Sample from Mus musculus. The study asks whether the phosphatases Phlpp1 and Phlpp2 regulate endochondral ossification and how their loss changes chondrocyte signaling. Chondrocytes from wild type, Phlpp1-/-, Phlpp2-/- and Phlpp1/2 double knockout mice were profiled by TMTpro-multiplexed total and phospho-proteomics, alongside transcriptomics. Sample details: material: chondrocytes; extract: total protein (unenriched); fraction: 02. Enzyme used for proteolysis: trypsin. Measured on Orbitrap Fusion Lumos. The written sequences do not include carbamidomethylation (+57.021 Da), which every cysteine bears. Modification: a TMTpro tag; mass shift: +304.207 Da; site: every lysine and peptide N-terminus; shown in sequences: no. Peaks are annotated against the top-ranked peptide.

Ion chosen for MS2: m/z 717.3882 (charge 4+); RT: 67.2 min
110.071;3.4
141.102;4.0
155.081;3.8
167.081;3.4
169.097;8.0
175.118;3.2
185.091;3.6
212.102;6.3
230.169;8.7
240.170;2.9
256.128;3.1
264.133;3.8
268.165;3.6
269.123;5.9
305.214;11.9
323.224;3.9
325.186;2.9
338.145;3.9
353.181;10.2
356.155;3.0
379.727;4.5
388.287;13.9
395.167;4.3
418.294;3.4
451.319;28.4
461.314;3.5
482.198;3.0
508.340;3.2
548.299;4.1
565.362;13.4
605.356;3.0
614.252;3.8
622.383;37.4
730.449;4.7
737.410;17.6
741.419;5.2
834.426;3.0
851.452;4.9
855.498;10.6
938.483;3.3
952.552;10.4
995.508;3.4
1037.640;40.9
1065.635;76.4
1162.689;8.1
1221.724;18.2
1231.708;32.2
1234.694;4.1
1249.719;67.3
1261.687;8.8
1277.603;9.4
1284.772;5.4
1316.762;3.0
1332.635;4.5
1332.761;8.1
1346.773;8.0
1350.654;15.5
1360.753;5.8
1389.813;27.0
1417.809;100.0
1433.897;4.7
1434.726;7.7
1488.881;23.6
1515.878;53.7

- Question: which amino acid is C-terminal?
  That is lysine (K).

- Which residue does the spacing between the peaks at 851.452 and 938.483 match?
  Between the peaks lies a gap of 87.031, matching serine (S), for which the residue mass is 87.032.

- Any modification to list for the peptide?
  Yep: deamidation on N21.

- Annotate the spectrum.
  451.319,y1 +K
565.362,y2 +N
622.383,y3 +G
737.410,y4 +N(deam)
851.452,y5 +N
938.483,y6 +S
995.508,y7 +G
1350.654,y12
461.314,b1 +R
379.727,b4(2+) +PAE
855.498,b5 +P
952.552,b6 +P
1065.635,b7 +L
1162.689,b8 +P
1249.719,b9 +S
1346.773,b10 +P
1417.809,b11 +A
605.356,y3-NH3
834.426,y5-NH3
1332.635,y12-H2O
741.419,b4-NH3
1231.708,b9-H2O
1037.640,a7
1221.724,a9
1389.813,a11
141.102,int. PA-CO
155.081,int. PG
167.081,int. PS-H2O
169.097,int. PA
185.091,int. PS
212.102,int. PGG
256.128,int. SPA
268.165,int. PAV
269.123,int. PGGG
325.186,int. AVPG
353.181,int. PSPA
356.155,int. PGGGS
305.214,intact tag

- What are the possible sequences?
  RPAEPPLPSPAVPGGGSGSNN(deam)GNK
How sure: 0.99
Lower-ranked matches: -

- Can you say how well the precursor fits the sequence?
  theoretical_mz=717.3880; error=+0.2 ppm.

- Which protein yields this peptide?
  Ribonucleoprotein PTB-binding 1 (Raver1, Q9CW46), residues 543 to 566 (other genes whose proteins hold it: 1).

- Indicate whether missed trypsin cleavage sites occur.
  No.